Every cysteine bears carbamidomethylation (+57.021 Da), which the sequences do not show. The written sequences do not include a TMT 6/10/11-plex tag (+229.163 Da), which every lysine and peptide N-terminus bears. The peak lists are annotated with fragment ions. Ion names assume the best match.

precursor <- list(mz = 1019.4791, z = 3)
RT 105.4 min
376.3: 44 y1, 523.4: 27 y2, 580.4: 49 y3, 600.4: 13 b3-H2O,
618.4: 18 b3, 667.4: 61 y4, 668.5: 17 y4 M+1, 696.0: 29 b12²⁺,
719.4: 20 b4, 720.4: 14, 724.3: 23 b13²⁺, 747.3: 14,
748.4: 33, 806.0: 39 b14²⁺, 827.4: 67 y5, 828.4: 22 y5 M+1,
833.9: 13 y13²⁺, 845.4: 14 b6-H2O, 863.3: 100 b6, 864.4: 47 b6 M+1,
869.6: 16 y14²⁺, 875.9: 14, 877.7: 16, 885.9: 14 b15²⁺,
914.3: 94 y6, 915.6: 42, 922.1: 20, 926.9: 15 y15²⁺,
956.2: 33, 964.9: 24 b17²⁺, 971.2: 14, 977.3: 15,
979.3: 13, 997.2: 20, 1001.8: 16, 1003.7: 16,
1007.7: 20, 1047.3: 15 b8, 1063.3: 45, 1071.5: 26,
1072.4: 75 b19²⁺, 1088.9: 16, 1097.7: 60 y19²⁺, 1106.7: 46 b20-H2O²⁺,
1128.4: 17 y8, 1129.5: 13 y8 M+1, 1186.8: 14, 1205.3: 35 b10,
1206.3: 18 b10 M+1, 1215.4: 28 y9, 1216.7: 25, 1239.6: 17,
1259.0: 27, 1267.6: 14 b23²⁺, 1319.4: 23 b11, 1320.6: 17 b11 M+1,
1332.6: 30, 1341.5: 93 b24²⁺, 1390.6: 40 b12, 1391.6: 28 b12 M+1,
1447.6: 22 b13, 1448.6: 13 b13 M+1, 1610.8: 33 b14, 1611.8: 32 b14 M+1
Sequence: SWDTGSPSSANAGYCASLTSCSGFK
Match confidence: very strong, 99%
Next best: none found
PTMs: only the fixed ones | Precursor error: +3.2 ppm | Matched intensity: 74% | Backbone bonds with an ion: 18 of 24 | Protein: Lithostathine-1-beta (REG1B, P48304) | Residues: 123-147 | Species: Homo sapiens | Measured neutral mass: 3055.415 Da

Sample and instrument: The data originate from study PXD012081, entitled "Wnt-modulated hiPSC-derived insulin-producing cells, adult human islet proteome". Sample: Homo sapiens. Sample conditions: run type: fraction series; material: hiPSC-derived pancreatic endocrine cells and adult pancreatic islets (mixed in TMT pool); extract: basic pH reversed-phase peptide fraction. Digestion enzyme: trypsin. Tandem mass spectra were obtained on Orbitrap Fusion by means of CID fragmentation. Fragment masses are of low resolution, good to about 0.5 m/z.